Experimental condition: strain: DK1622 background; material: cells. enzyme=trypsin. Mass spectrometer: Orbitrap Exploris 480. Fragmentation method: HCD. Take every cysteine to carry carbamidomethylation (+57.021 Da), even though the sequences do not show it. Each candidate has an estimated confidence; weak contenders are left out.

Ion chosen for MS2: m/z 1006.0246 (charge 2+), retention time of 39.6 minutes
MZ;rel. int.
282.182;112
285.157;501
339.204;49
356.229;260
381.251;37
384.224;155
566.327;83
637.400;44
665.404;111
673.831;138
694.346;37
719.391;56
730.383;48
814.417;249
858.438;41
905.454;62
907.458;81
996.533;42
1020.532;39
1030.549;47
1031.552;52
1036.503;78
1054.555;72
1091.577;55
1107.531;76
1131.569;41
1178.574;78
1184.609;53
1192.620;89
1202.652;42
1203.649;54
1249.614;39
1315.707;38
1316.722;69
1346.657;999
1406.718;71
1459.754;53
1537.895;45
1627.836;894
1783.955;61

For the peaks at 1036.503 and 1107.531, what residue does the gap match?
The gap amounts to 71.028; the matching residue is alanine (A) at residue mass 71.037.

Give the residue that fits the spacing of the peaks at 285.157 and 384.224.
Measured gap 99.067 versus residue mass 99.068: a match to valine (V).

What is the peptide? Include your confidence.
1. VQGVPALPAAAMADMALSAAR (very high)

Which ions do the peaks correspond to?
y7: 719.39
y9 +AD: 905.45
y10 +M: 1036.50
y11 +A: 1107.53
y12 +A: 1178.57
y13 +A: 1249.61
y14 +P: 1346.66
y14(2+): 673.83
y15 +L: 1459.75
y15(2+): 730.38
y17 +PA: 1627.84
y17(2+): 814.42
b3 +VQG: 285.16
b4 +V: 384.22
b7 +PAL: 665.40
a4: 356.23
internal PAL: 282.18
internal VPAL: 381.25

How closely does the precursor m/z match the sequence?
The theoretical m/z is 1006.0268, which gives an error of -2.2 ppm.

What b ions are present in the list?
b3, b4 and b7.

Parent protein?
Polyketide synthase (MXAN_4527, Q1D3S8), residues 959 to 979.

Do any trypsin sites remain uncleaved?
Zero missed sites.